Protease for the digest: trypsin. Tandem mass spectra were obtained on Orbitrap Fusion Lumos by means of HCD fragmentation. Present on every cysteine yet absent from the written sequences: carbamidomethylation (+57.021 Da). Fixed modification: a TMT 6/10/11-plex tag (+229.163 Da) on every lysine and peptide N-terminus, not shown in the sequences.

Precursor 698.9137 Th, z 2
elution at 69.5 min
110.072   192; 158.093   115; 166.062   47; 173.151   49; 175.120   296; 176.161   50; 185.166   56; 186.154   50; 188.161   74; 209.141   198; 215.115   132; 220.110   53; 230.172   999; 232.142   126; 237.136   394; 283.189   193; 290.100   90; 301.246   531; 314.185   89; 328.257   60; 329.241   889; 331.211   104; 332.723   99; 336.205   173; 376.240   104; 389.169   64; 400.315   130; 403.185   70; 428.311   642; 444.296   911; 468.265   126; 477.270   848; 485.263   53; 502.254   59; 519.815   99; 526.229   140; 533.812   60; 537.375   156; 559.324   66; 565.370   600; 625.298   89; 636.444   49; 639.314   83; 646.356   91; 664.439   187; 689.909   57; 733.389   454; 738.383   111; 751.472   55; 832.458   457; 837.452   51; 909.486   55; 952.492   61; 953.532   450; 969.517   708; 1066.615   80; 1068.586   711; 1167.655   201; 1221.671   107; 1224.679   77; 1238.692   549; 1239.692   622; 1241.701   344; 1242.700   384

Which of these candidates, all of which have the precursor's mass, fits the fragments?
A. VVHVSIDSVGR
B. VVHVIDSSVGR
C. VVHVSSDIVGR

Answer: C

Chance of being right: 0.99
Peak assignments: Imm-H at 110.072; y1-NH3 at 158.093; y1 at 175.120; int(VH-CO) at 209.141; y2-NH3 at 215.115; whole tag at 230.172; y2 at 232.142; int(VH) at 237.136; int(SSD) at 290.100; a1 at 301.246; y3-NH3 at 314.185; b1 at 329.241; y3 at 331.211; int(VHV) at 336.205; b5^2 at 376.240; int(VSSD) at 389.169; a2 at 400.315; int(SSDI) at 403.185; b2 at 428.311; y4 at 444.296; b7-H2O^2 at 468.265; b7^2 at 477.270; y9^2 at 485.263; b8^2 at 533.812; a3 at 537.375; y5 at 559.324; b3 at 565.370; a4 at 636.444; y6 at 646.356; b4 at 664.439; prec-H2O^2 at 689.909; y7 at 733.389; b5 at 751.472; y8 at 832.458; y9-NH3 at 952.492; b7 at 953.532; y9 at 969.517; b8 at 1066.615; y10 at 1068.586